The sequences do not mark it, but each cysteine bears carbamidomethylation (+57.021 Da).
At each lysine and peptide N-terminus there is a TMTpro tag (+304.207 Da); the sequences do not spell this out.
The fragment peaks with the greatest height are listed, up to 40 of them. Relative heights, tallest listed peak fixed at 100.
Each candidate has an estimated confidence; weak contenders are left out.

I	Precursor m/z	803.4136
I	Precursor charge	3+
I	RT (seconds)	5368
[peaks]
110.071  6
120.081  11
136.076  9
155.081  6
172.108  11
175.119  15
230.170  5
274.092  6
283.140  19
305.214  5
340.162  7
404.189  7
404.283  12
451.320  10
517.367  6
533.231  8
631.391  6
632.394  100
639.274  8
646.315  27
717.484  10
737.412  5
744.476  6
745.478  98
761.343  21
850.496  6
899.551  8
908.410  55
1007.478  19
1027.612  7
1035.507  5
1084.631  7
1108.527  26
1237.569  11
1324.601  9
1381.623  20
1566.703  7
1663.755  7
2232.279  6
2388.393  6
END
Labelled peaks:
m/z 175.119: y1
m/z 404.189: y3
m/z 533.231: y4
m/z 646.315: y5
m/z 761.343: y6
m/z 908.410: y7
m/z 1007.478: y8
m/z 1108.527: y9
m/z 1237.569: y10
m/z 1324.601: y11
m/z 1381.623: y12
m/z 1566.703: y14
m/z 1663.755: y15
m/z 404.283: b1
m/z 517.367: b2
m/z 632.394: b3
m/z 745.478: b4
m/z 899.551: b6
m/z 1027.612: b7
m/z 1084.631: b8
m/z 717.484: a4
m/z 155.081: internal PG
m/z 283.140: internal PGQ
m/z 340.162: internal PGQG
m/z 120.081: imm. F
m/z 305.214: cleaved tag
Sequences that fit:
  VLDIPGQGSETVFDIENDR, 0.99
Modifications: only the fixed ones; Formula: C98[13C]7H167N25[15N]2O37; Calculated monoisotopic mass: 2407.2192 Da; Mass error: -0.1 ppm; Matched intensity: 85%; Bond coverage: 17 of 18; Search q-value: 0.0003; Source protein: Serine/threonine-protein kinase N2 (Pkn2, O08874); Position in protein: 596-614; Observed mass: 2407.219 Da; Order not fixed by the main ion series: N17-D18

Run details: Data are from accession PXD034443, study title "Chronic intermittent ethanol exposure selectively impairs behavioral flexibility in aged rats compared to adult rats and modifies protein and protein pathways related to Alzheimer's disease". The sample is from Rattus norvegicus. Recorded for this sample: material: hippocampus; time: young adult (8 weeks old at start); tmt mix: ethanol gavage and water gavage rats; fraction: 18. The protease here was trypsin. The instrument used was Q Exactive HF.